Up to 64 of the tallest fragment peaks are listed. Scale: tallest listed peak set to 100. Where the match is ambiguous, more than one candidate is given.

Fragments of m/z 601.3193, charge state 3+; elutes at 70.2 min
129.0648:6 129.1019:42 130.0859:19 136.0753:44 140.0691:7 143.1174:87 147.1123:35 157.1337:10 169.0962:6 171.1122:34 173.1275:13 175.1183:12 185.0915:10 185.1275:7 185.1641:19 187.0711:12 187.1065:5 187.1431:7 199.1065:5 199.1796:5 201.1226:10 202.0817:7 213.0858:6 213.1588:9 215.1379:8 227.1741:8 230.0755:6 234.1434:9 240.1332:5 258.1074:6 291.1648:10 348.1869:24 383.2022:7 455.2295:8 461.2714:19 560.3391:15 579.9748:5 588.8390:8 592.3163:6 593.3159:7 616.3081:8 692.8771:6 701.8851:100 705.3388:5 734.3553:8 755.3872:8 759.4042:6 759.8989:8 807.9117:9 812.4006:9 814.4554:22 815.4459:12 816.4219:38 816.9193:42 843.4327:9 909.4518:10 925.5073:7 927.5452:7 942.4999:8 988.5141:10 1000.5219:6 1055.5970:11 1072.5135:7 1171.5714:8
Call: AVNDPERPYTVVLGGSK
ID confidence: 0.99
Molecular formula: C79H128N22O26
Precursor error: -0.5 ppm
Share of listed intensity explained: 69%
Labelled peaks: 129.1019 is y1-H2O+ | 130.0859 is y1-NH3+ | 136.0753 is imm Y | 143.1174 is a2+ | 147.1123 is y1+ | 171.1122 is b2+ | 173.1275 is internal TV-CO | 185.0915 is internal DP-CO | 185.1641 is internal VL-CO | 201.1226 is internal TV | 202.0817 is internal GGS | 213.0858 is internal DP | 213.1588 is internal VL | 230.0755 is internal ND | 234.1434 is y2+ | 291.1648 is y3+ | 348.1869 is y4+ | 383.2022 is internal PER | 461.2714 is y5+ | 560.3391 is y6+ | 588.8390 is y11++ | 692.8771 is y13-H2O++ | 701.8851 is y13++ | 759.4042 is y14++ | 759.8989 is y14++ isotope | 807.9117 is y15-NH3++ | 816.4219 is y15++ | 816.9193 is y15++ isotope

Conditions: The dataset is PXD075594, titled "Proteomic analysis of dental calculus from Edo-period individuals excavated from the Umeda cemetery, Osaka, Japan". Recorded for this sample: organism: Homo sapiens; material: dental calculus (archaeological). Cleavage enzyme: trypsin. Fragmentation: HCD; instrument: Q Exactive Plus.